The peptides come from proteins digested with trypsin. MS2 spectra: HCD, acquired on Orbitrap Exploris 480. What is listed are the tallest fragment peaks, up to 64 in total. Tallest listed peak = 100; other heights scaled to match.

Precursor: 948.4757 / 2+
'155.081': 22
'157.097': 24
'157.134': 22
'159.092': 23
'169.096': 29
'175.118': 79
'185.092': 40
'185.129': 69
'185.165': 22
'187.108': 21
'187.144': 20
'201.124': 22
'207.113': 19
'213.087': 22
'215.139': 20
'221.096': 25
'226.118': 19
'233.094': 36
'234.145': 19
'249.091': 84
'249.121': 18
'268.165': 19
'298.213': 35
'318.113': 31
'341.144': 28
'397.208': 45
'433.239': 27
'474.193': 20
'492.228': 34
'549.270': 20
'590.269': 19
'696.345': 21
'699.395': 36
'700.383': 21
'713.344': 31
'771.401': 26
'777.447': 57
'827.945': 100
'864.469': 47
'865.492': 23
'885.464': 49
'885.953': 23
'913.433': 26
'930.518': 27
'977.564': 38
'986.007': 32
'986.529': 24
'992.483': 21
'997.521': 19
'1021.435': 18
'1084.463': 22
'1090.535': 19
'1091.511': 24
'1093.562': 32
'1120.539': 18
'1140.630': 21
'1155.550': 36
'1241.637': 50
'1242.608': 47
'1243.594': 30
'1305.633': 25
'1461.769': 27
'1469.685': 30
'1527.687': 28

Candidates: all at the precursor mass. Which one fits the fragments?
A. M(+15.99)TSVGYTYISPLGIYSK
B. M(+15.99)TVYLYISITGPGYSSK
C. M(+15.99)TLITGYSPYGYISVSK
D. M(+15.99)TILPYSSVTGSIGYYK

It's A: M(+15.99)TSVGYTYISPLGIYSK. Counting the matched b and y ions gives 8 for A, 2 for B, 2 for C and 1 for D.

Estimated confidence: 99%
Explained peaks:
249.091  b2
777.447  y7
864.469  y8
397.208  y3
185.092  b2-CH4SO
977.564  y9
318.113  b3-H2O
1461.769  y13
221.096  a2
1140.630  y10
474.193  b5-H2O
268.165  internal PLG
234.145  y2